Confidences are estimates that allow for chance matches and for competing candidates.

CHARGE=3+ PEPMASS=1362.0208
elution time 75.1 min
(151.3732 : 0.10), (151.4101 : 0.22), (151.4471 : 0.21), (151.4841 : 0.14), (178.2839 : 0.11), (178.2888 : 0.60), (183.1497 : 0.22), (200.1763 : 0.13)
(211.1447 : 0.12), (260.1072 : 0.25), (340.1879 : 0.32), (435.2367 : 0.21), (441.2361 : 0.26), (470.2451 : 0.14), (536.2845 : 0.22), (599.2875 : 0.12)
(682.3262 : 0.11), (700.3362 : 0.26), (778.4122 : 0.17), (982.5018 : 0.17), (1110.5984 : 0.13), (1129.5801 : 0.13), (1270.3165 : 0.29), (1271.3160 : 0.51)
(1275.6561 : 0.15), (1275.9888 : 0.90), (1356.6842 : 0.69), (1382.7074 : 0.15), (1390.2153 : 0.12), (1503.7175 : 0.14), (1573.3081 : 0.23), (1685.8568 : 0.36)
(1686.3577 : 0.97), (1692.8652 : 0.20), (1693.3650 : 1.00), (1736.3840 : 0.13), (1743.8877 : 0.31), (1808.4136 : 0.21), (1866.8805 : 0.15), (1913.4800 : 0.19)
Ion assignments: 1110.60 = y9, 1692.87 = y30(2+), 1275.66 = y34(3+), 260.11 = b2 +VC(+57.02), 470.25 = b4 +PI, 599.29 = b5 +E, 700.34 = b6 +T, 682.33 = b6-18
Putative peptide: VC(+57.02)PIETPEGPNIGLINSLSVYAQTNE(+14.02)YGFLETPYRK (speculative, 15%); VC(+57.02)PIETPE(+14.02)GPNIGLINSLSVYAQTNEYGFLETPYRK (speculative, 15%); none of these (fair, 70%)
Neutral mass: 4083.041 Da

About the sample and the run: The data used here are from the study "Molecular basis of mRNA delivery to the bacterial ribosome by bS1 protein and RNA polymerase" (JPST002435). Species sampled: Escherichia coli. The sample: fraction: peptide SEC fraction 5. The digestion used trypsin. Spectra were recorded on Orbitrap Fusion Lumos using HCD fragmentation.